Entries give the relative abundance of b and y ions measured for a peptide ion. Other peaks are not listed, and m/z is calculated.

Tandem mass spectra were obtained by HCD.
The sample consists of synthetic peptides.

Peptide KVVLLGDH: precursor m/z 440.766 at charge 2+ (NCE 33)
156.077 100 y(1)
228.171 6 b(2)
271.104 17 y(2)
327.239 4 b(3)
328.125 36 y(3)
440.323 3 b(4)
441.209 37 y(4)
553.407 1 b(5)
554.293 20 y(5)
653.362 31 y(6)
725.456 2 b(7)
752.430 12 y(7)

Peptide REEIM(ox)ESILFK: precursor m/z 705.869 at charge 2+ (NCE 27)
147.113 47 y(1)
286.151 4 b(2)
294.181 100 y(2)
402.681 4 b(6)²⁺
407.265 39 y(3)
415.194 8 b(3)
446.197 17 b(7)²⁺
502.740 7 b(8)²⁺
520.349 5 y(4)
528.278 4 b(4)
559.282 12 b(9)²⁺
607.381 12 y(5)
632.816 6 b(10)²⁺
675.313 5 b(5)
736.424 4 y(6)
804.356 16 b(6)
883.459 3 y(7)
891.388 21 b(7)
996.543 4 y(8)
1004.472 73 b(8)
1117.556 93 b(9)
1254.629 2 y(10)
1264.624 41 b(10)

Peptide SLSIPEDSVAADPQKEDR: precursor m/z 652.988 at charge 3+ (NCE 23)
201.123 11 b(2)
288.155 8 b(3)
401.239 3 b(4)
730.337 1 y(13)²⁺
772.395 3 y(6)
778.863 100 y(14)²⁺
835.405 7 y(15)²⁺
878.921 48 y(16)²⁺

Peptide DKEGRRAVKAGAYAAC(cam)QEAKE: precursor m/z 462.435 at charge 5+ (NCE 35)
148.060 77 y(1)
244.129 6 b(2)
276.155 100 y(2)
293.651 14 b(5)²⁺
302.650 2 y(5)²⁺
347.193 100 y(3)
371.701 3 b(6)²⁺
373.172 3 b(3)
382.666 7 y(6)²⁺
413.902 17 b(12)³⁺
456.754 6 b(8)²⁺
468.257 45 b(13)³⁺
476.235 54 y(4)
491.936 80 b(14)³⁺
515.615 50 b(15)³⁺
520.802 5 b(9)²⁺
556.320 9 b(10)²⁺
568.958 4 b(16)³⁺
584.831 8 b(11)²⁺
586.294 13 b(5)
604.294 16 y(5)
620.349 42 b(12)²⁺
701.881 27 b(13)²⁺
737.400 99 b(14)²⁺
772.918 67 b(15)²⁺

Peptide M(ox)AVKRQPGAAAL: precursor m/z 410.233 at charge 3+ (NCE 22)
132.102 23 y(1)
203.139 6 y(2)
219.080 2 b(2)
318.148 3 b(3)
478.261 4 b(9)²⁺
513.779 36 b(10)²⁺
549.298 100 b(11)²⁺

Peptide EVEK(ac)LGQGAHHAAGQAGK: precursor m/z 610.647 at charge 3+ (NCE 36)
138.089 2 y(3)²⁺
147.113 12 y(1)
204.134 30 y(2)
229.118 13 b(2)
275.171 27 y(3)
370.196 3 y(8)²⁺
438.725 13 y(9)²⁺
460.251 17 y(5)
502.755 19 y(11)²⁺
528.266 3 b(4)
531.289 16 y(6)
566.784 7 y(12)²⁺
595.295 100 y(13)²⁺
602.326 28 y(7)
651.837 74 y(14)²⁺
736.889 19 y(15)²⁺
739.385 34 y(8)
801.411 12 y(16)²⁺
876.443 19 y(9)
1004.502 13 y(11)
1189.582 9 y(13)
1302.666 3 y(14)

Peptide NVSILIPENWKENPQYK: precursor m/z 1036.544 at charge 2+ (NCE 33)
147.113 6 y(1)
214.119 58 b(2)
301.151 21 b(3)
310.176 12 y(2)
414.235 36 b(4)
438.235 2 y(3)
527.319 43 b(5)
535.287 23 y(4)
603.799 2 y(9)²⁺
640.403 8 b(6)
649.330 19 y(5)
716.846 22 y(11)²⁺
773.388 4 y(12)²⁺
778.373 14 y(6)
906.468 9 y(7)
929.989 2 y(15)²⁺
1092.547 9 y(8)
1206.590 8 y(9)
1335.633 2 y(10)
1432.686 100 y(11)
1545.770 10 y(12)
1658.854 4 y(13)

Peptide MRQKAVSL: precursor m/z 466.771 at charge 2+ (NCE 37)
132.102 52 y(1)
219.134 93 y(2)
272.655 6 b(4)²⁺
288.149 27 b(2)
308.173 63 b(5)²⁺
357.708 20 b(6)²⁺
401.224 8 b(7)²⁺
416.207 16 b(3)
544.302 58 b(4)
615.340 100 b(5)
714.408 36 b(6)
801.440 6 b(7)

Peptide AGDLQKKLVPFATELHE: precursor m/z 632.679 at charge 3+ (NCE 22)
148.060 7 y(1)
244.093 4 b(3)
357.177 3 b(4)
371.216 1 b(7)²⁺
398.203 7 y(3)
427.758 5 b(8)²⁺
472.230 100 y(8)²⁺
477.293 80 b(9)²⁺
485.235 3 b(5)
521.764 4 y(9)²⁺
525.819 5 b(10)²⁺
599.353 7 b(11)²⁺
628.294 7 y(5)
634.872 6 b(12)²⁺
685.396 1 b(13)²⁺
699.331 10 y(6)
706.401 2 y(12)²⁺
741.425 3 b(7)
749.917 7 b(14)²⁺
770.430 2 y(13)²⁺
806.459 7 b(15)²⁺
826.972 1 y(14)²⁺
846.399 7 y(7)
854.509 3 b(8)
874.988 3 b(16)²⁺
943.452 37 y(8)
953.578 32 b(9)